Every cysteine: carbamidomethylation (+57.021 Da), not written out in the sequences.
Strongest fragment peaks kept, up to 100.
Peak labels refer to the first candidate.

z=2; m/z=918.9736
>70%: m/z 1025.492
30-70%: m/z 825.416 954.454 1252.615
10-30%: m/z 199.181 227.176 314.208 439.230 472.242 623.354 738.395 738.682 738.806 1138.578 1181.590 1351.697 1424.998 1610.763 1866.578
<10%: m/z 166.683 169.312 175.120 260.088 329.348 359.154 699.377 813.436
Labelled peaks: 175.120 y1, 199.181 a2, 227.176 b2, 260.088 int(SGD), 314.208 b3, 359.154 int(SGDV), 439.230 y3, 623.354 y5, 699.377 b7, 825.416 y7, 954.454 y8, 1025.492 y9, 1138.578 y10, 1252.615 y11, 1351.697 y12, 1610.763 y15
Interpretation: ILSGDVNLAESDLAYTR (very strong)
PTMs: none | Formula: C79H129N21O29 | Calculated monoisotopic mass: 1835.9265 Da | Precursor error: +3.3 ppm | Bond coverage: 11 of 16 | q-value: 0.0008 | Measured neutral mass: 1835.933 Da | Stretches of unproven order: G4-D5, S11-D12, L13-A14, Y15-T16

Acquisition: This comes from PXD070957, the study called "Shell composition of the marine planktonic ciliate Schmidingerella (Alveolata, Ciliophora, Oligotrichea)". Sample conditions: organism: Schmidingerella; strain: SPMC 176; material: shells; medium: artificial seawater with f/2 medium, fed Heterocapsa triquetra and Isochrysis galbana; extract: proteinase K then trypsin digest. Peptides were generated by digestion with trypsin. Fragmentation by HCD; spectra measured on Q Exactive.